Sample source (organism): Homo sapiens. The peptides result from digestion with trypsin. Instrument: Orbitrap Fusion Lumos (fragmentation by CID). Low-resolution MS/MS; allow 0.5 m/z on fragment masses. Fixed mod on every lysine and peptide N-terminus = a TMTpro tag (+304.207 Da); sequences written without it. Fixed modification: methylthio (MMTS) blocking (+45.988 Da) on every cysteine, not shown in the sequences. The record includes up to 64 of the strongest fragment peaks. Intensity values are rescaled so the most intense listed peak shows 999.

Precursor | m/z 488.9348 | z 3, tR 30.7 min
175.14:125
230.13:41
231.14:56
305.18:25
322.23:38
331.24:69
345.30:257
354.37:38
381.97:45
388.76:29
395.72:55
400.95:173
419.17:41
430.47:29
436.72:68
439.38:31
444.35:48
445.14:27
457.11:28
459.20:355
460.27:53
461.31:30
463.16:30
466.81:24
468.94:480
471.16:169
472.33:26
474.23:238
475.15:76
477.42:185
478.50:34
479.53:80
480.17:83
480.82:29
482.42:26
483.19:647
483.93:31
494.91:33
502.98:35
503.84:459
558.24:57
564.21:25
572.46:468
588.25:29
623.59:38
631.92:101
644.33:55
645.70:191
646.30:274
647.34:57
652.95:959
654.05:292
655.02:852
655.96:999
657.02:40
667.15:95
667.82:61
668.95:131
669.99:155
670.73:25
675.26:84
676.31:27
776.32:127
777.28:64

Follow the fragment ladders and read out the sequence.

With a charge of 3+, the precursor at m/z 488.9348 amounts to 1463.783 Da as a neutral molecule.

With water plus a proton (19.018) as the starting point, the y ladder from the C-terminus reads:
y1 175.14: +156.12 = R
y2 322.23: +147.09 = F
y3 459.20: +136.97 = H
y4 588.25: +129.05 = E
y5 675.26: +87.01 = S
y6 776.32: +101.06 = T
Mass difference, last y ion to MH+: 688.47 = a stretch of undetermined residues

These steps get as far as {688.47}TSEHFR, leaving the gaps open.

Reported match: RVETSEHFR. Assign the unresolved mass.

The gap of 688.47 is [TMTpro]-RVE, calculated 688.419.
Its calculated mass is 1463.781 Da, and the precursor gives 1463.783.

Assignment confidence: confident, 99%
Fragment annotation:
483.19 precursor-H2O³⁺
572.46 b7²⁺
503.84 b6²⁺
459.20 y3
646.30 b8²⁺
345.30 b3²⁺
776.32 y6
175.14 y1
675.26 y5
777.28 y6 isotope
395.72 b4²⁺
460.27 y3 isotope
322.23 y2
588.25 y4
388.76 y6²⁺
676.31 y5 isotope